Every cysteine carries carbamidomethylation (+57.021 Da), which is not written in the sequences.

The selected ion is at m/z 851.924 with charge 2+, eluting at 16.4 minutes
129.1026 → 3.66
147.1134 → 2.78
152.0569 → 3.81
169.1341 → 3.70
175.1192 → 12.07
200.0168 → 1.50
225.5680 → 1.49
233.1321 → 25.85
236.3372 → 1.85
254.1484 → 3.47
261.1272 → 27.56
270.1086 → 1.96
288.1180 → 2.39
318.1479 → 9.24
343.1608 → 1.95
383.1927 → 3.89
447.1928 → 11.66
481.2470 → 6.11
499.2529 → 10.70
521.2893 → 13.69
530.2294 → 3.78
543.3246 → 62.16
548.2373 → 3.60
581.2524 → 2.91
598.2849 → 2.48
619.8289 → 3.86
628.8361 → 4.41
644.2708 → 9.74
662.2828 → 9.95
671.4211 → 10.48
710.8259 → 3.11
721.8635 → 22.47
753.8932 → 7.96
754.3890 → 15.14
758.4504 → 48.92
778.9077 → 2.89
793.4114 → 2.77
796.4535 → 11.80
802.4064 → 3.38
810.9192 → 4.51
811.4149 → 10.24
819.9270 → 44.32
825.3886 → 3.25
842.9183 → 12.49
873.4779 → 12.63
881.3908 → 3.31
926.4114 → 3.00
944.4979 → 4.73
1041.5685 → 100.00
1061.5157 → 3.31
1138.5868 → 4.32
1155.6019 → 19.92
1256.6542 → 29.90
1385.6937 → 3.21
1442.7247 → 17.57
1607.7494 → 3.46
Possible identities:
1. M(+15.99)LGETNPADSKPGTIR	confident, 99%
PTMs: oxidation on M1 | Monoisotopic mass: 1701.8356 Da | Backbone bonds with an ion: 10 of 15 | Precursor neutral mass: 1701.833 Da | Stretches of unproven order: M1-L2, P7-A8, P12-I15
Ions assigned: 175.12 y1, 543.32 y5, 671.42 y6, 758.45 y7, 873.48 y8, 1041.57 y10, 521.29 y10(2+), 1155.60 y11, 1256.65 y12, 628.84 y12(2+), 1385.69 y13, 1442.72 y14, 721.86 y14(2+), 261.13 b2, 318.15 b3, 447.19 b4, 548.24 b5, 662.28 b6, 1138.59 y11-NH3, 619.83 y12-H2O(2+), 254.15 b3-CH4SO, 383.19 b4-CH4SO, 530.23 b5-H2O, 598.28 b6-CH4SO, 644.27 b6-H2O, 233.13 a2, 819.93 precursor-CH4SO(2+), 842.92 precursor-H2O(2+), 270.11 int(GET-H2O), 288.12 int(GET), 499.25 int(PADSK)

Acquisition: The origin of the sample is Homo sapiens. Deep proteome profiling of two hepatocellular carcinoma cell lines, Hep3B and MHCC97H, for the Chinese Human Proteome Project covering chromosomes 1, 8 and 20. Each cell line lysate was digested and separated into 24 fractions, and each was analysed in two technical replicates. Conditions of this sample: run type: fraction series; strain: Hep3B; material: cells; health: hepatocellular carcinoma; method: Q Exactive, data-dependent LC-MS/MS; fraction: fraction 2. Frag. method: HCD.